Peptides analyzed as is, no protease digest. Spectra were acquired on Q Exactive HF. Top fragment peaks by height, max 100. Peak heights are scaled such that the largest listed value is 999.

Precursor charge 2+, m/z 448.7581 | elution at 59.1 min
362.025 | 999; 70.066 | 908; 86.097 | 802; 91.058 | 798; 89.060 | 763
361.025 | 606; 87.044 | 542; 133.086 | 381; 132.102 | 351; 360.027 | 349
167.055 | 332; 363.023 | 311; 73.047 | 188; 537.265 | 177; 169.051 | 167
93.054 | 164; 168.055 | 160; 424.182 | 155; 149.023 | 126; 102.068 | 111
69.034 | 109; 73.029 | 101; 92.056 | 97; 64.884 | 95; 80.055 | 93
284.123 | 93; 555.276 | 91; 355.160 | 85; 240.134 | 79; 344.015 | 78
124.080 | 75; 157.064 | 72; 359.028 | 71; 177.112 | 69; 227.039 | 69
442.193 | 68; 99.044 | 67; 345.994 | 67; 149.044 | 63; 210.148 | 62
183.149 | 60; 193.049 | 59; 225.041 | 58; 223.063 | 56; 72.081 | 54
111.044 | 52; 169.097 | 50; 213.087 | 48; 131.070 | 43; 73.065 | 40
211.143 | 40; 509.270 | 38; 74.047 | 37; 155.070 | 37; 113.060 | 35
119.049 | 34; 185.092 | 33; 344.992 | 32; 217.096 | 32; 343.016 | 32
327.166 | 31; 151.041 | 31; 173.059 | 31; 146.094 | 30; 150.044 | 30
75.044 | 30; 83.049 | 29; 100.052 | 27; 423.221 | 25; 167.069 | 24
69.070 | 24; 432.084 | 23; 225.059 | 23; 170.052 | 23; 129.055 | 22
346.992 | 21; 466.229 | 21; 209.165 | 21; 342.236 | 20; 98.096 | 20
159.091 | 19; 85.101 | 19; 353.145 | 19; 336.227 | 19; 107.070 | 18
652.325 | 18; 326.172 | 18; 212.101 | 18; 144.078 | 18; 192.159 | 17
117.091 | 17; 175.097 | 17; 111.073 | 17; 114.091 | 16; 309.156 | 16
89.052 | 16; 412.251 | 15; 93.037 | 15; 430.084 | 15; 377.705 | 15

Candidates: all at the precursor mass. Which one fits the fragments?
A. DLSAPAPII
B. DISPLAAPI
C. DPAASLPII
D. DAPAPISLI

Pick C, DPAASLPII. The number of matched b and y ions is 4 for A, 1 for B, 8 for C and 4 for D.

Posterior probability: 98%
Peak labels: 132.102: y1, 342.236: y3, 213.087: b2, 284.123: b3, 355.160: b4, 442.193: b5, 555.276: b6, 652.325: b7, 114.091: y1-H2O, 424.182: b5-H2O, 537.265: b6-H2O, 185.092: a2, 327.166: a4, 240.134: int. PAA, 70.066: imm P, 86.097: imm L/I